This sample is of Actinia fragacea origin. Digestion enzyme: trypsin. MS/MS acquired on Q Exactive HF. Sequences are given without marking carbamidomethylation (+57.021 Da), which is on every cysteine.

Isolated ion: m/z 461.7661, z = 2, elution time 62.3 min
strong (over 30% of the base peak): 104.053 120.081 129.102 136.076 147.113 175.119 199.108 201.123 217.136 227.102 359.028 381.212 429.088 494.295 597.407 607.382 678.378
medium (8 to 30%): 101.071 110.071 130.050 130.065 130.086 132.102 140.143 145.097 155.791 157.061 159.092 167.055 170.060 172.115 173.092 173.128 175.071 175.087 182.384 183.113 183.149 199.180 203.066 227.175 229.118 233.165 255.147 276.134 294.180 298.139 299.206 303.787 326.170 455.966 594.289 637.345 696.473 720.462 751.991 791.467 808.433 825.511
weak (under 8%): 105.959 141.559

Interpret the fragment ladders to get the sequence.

Precursor (2+) at m/z 461.7661: neutral mass 921.518 Da.

From a start of water plus a proton (19.018), the y ions read from the C-terminal end:
y1 147.113: +128.095 = K
y2 294.180: +147.067 = F
y3 381.212: +87.032 = S
y4 494.295: +113.083 = L/I
y5 607.382: +113.087 = L/I
y6 720.462: +113.080 = L/I
Last y ion to MH+: 202.06 = possibly A + M, or D + S

That gives (202.06 Da)LLLSFK; these steps do not settle the rest. L = Leu or Ile.

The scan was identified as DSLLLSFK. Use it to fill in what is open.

Gap 202.06 -> DS (202.059)
Peptide mass: 921.517 Da (calculated).

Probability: 99%
Marked peaks: 147.113 y1 +K, 294.180 y2 +F, 381.212 y3 +S, 494.295 y4 +L, 607.382 y5 +L, 720.462 y6 +L, 203.066 b2 +DS, 129.102 y1-H2O, 130.086 y1-NH3, 298.139 b3-H2O, 175.071 a2, 120.081 immonium F